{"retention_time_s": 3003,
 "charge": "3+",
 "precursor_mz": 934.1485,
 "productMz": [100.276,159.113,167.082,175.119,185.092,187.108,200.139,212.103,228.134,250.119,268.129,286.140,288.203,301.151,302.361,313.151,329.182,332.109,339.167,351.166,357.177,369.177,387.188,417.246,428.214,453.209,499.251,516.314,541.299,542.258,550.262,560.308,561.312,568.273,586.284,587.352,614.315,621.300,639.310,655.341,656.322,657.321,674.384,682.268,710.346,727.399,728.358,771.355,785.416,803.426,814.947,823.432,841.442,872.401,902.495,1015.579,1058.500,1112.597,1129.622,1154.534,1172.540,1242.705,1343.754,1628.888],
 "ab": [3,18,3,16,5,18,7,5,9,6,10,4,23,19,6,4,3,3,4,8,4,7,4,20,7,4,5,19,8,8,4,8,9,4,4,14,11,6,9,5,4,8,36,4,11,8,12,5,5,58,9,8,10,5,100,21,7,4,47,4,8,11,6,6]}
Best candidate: SVNPTSAAIDDTPSTTLNIVESAVELR (confidence 99%)
PTMs: none
Formula: C118H198N32O46
Monoisotopic mass: 2799.4138 Da
Precursor mass error: +3.5 ppm
Intensity explained: 85%
Fragment annotation:
159.113 → a2
167.082 → int(PS-H2O)
175.119 → y1
185.092 → int(PS)
187.108 → b2
200.139 → int(LN-CO)
212.103 → int(NP)
228.134 → int(LN)
268.129 → int(PTS-H2O)
286.140 → int(PTS)
288.203 → y2
301.151 → b3
313.151 → int(NPT)
329.182 → y6-NH3++
332.109 → int(DDT)
357.177 → int(PTSA)
387.188 → int(TPST)
417.246 → y3
428.214 → int(PTSAA)
499.251 → b5
516.314 → y4
541.299 → int(PTSAAI)
568.273 → b6-H2O
586.284 → b6
587.352 → y5
614.315 → int(PSTTLN)
639.310 → b7-H2O
657.321 → b7
674.384 → y6
710.346 → b8-H2O
728.358 → b8
785.416 → y7-H2O
803.426 → y7
814.947 → y15++
823.432 → b9-H2O
841.442 → b9
902.495 → y8
1015.579 → y9
1112.597 → y10-NH3
1129.622 → y10
1154.534 → b12-H2O
1172.540 → b12
1242.705 → y11
1343.754 → y12
1628.888 → y15

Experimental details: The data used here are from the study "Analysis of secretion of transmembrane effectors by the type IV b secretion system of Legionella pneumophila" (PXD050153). Sampled organism(s): Legionella pneumophila. The study asks how transmembrane-domain effectors of Legionella pneumophila are secreted by the type IVb (Dot/Icm) secretion system. Bacterial crude membranes were separated on a sucrose density gradient into 12 fractions, and fractions were analysed by in-gel digestion and LC-MS/MS to profile effector localisation. Some inner membrane samples were urea-extracted before analysis. The enzyme used for digestion was trypsin. Recorded with HCD fragmentation (instrument: Q Exactive).